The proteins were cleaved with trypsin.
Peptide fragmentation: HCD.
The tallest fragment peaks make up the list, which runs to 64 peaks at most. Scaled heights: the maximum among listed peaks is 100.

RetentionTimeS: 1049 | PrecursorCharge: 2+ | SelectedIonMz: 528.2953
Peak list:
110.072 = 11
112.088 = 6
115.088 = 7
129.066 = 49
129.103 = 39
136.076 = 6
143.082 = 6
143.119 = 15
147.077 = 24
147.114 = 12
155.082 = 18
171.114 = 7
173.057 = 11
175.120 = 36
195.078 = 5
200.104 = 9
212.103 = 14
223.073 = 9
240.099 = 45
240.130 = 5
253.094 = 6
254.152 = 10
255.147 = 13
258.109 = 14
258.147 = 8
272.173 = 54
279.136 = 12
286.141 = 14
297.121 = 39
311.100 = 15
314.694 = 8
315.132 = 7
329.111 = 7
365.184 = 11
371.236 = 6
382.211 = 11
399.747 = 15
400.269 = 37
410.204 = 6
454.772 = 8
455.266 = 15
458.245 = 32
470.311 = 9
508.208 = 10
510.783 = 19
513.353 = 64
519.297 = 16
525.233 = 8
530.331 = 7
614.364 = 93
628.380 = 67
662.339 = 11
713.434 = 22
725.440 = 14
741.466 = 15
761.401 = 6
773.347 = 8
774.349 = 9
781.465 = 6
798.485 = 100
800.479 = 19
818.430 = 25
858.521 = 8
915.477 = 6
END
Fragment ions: y1 (175.120), y2 (272.173), y3 (400.269), y4 (513.353), y5 (628.380), y5++ (314.694), y6 (741.466), y6++ (371.236), y7 (798.485), y7++ (399.747), b2 (258.109), b3 (315.132), y2-NH3 (255.147), y7-NH3 (781.465), y8-H2O++ (454.772), y8-NH3++ (455.266), b2-H2O (240.099), b3-H2O (297.121), b4-H2O (410.204), b5-H2O (525.233), precursor-H2O++ (519.297), GL-CO internal (143.119), GL internal (171.114), GLD internal (286.141), immonium R-NH3 (112.088)
Assignment: EQGLDIKPR
Estimated confidence: 99%
Next best: none found
PTMs: none | Calculated monoisotopic mass: 1054.5771 Da | Explained intensity: 51% | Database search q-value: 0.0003 | Neutral mass: 1054.576 Da | Residues the ladder does not order: E1-Q2